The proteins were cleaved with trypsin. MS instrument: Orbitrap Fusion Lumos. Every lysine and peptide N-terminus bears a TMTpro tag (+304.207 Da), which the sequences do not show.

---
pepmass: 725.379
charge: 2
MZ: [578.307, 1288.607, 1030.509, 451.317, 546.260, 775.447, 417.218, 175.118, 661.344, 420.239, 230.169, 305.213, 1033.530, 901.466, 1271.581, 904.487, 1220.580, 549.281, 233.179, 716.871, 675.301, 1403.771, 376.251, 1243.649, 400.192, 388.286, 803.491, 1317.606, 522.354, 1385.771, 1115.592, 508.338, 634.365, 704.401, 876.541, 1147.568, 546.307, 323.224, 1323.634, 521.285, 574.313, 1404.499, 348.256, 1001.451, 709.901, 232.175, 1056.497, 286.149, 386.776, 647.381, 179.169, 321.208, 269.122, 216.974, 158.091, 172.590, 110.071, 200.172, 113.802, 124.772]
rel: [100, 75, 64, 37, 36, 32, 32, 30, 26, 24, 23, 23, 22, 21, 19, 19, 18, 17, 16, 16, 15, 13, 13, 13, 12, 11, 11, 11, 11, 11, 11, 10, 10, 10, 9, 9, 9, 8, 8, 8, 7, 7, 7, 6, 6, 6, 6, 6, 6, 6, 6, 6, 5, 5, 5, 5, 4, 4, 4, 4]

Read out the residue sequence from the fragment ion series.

A neutral mass of 1448.743 Da follows from the precursor at m/z 725.379 with charge 2+.

y ions in order from the C-terminus, measured from water plus a proton (19.018):
y1 175.118: +156.100 = R
y3 417.218: +242.100 = a gap that fits N + Q (order open)
y4 546.260: +129.042 = E
y5 675.301: +129.041 = E
y7 901.466: +226.165 = maybe L/I + L/I
y8 1030.509: +129.043 = E
From: last y ion; to: whole peptide (MH+); difference: 419.24 = D with the terminal +304.21

b series, N-terminal residue first, counted from a proton (1.007):
b1 420.239: +419.232 = D with the terminal +304.21
b2 549.281: +129.042 = E
b4 775.447: +226.166 = maybe L/I + L/I
b5 904.487: +129.040 = E
b6 1033.530: +129.043 = E
b7 1147.568: +114.038 = N
Between the last b ion and the whole peptide (MH+ - H2O): 284.17 = a gap that fits Q + R (order open)

Given the precursor mass, the b ion at 1147.568 and the y ion at 175.118 break bonds that are 128.07 apart: Q

These steps get as far as DE<gap 226.166>EENQR, leaving the gaps open.

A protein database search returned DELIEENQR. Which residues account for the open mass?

226.166 Da is LI, whose residues add up to 226.168.
The whole peptide comes to 1448.743 Da, against 1448.743 measured.

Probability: 99%
What each peak is: y8+ 1030.509; y4+ 546.260; b4+ 775.447; y3+ 417.218; y1+ 175.118; b1+ 420.239; cleaved tag 305.213; b6+ 1033.530; y7+ 901.466; b5+ 904.487; b2+ 549.281; y5+ 675.301; y3-NH3+ 400.192; a3+ 634.365; b7+ 1147.568; a2+ 521.285; y2-NH3+ 286.149; y1-NH3+ 158.091